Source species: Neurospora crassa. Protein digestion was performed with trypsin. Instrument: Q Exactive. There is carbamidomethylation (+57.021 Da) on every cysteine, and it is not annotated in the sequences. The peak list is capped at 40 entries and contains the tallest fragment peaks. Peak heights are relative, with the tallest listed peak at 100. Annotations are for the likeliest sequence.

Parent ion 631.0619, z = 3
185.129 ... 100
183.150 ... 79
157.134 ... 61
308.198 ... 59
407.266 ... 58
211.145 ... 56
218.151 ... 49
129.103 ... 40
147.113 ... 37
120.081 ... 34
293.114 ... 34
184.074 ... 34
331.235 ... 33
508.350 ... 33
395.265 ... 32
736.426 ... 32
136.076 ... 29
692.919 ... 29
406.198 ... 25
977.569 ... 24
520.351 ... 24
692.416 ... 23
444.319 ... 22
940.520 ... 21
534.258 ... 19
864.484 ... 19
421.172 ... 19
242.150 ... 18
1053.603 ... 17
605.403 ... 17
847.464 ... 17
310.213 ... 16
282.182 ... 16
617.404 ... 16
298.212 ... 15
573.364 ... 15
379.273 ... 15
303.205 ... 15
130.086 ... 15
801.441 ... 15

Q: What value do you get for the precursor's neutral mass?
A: In daltons, 1890.164, from (m/z − 1.00728) × 3.

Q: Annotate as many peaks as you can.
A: 147.113 (y1 +K); 218.151 (y2 +A); 331.235 (y3 +I); 444.319 (y4 +I); 573.364 (y5 +E); 736.426 (y6 +Y); 864.484 (y7 +Q); 977.569 (y8 +L); 692.416 (y12++); 185.129 (b2 +LA); 298.212 (b3 +L); 395.265 (b4 +P); 508.350 (b5 +I); 605.403 (b6 +P); 129.103 (y1-H2O); 130.086 (y1-NH3); 847.464 (y7-NH3); 157.134 (a2); 183.150 (int. LP-CO); 211.145 (int. LP); 242.150 (int. LQ); 282.182 (int. ALP); 293.114 (int. YE); 308.198 (int. PIP); 310.213 (int. PIV); 406.198 (int. YEI); 407.266 (int. PPIV); 421.172 (int. QYE); 520.351 (int. PPIVL); 534.258 (int. LQYE); 617.404 (int. PIPPIV); 136.076 (Imm-Y); 692.919 (y12++ isotope)

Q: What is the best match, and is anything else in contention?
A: LALPIPPIVLQYEIIAK
Est. probability: 0.99

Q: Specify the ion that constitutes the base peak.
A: mz=185.129; ion=b2; description=the first 2 residues (LA), charge 1+

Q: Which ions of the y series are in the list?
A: y1, y2, y3, y4, y5, y6, y7, y8 and y12.

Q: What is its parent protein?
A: phosphoserine transaminase (ser-7, Q7RWH9), residues 279 to 295.

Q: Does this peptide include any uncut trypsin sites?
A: No, none.